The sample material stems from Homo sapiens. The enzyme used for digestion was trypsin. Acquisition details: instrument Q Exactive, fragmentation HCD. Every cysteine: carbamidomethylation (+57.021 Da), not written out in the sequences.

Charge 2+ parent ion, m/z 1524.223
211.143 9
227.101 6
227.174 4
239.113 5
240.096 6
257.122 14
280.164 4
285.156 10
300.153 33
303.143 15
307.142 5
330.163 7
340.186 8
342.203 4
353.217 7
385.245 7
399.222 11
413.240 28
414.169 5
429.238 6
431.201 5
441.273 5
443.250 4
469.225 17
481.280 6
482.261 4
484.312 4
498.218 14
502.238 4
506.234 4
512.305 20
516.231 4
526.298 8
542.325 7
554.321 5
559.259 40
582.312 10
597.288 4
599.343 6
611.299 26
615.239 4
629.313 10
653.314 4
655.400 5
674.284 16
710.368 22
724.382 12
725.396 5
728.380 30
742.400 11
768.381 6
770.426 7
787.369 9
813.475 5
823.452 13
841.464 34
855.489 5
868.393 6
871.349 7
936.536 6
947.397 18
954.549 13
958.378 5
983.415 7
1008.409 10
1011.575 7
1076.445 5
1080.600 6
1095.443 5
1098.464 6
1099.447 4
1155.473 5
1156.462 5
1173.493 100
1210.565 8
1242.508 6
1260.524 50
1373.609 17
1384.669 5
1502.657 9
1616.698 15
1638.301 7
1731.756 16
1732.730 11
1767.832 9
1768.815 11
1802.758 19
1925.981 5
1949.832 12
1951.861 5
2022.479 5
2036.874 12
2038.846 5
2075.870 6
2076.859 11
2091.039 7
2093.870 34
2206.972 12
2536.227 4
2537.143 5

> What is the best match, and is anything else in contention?
ADIIVSELLGSFADNELSPECLDGAQHF, firm, 99%

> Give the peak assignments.
227.101 [internal PE] | 227.174 [internal II] | 257.122 [internal GAQ] | 300.153 [b3] | 303.143 [y2] | 330.163 [internal SEL] | 342.203 [internal DII] | 385.245 [a4] | 413.240 [b4] | 414.169 [y3-NH3] | 431.201 [y3] | 443.250 [internal SELL] | 484.312 [a5] | 502.238 [y4] | 512.305 [b5] | 559.259 [y5] | 599.343 [b6] | 615.239 [internal PECLD] | 674.284 [y6] | 710.368 [b7-H2O] | 728.380 [b7] | 787.369 [y7] | 823.452 [b8-H2O] | 841.464 [b8] | 936.536 [b9-H2O] | 947.397 [y8] | 954.549 [b9] | 1011.575 [b10] | 1076.445 [y9] | 1080.600 [b11-H2O] | 1155.473 [y10-H2O] | 1156.462 [y10-NH3] | 1173.493 [y10] | 1242.508 [y11-H2O] | 1260.524 [y11] | 1373.609 [y12] | 1502.657 [y13] | 1616.698 [y14] | 1802.758 [y16] | 1949.832 [y17] | 2036.874 [y18] | 2075.870 [y19-H2O] | 2076.859 [y19-NH3] | 2093.870 [y19] | 2206.972 [y20]

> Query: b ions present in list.
b3, b4, b5, b6, b7, b8, b9 and b10.

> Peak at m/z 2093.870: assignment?
The peak at m/z 2093.870 is the ion y19, which here means the last 19 residues (GSFADNELSPECLDGAQHF), charge 1+.

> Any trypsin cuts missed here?
None were missed.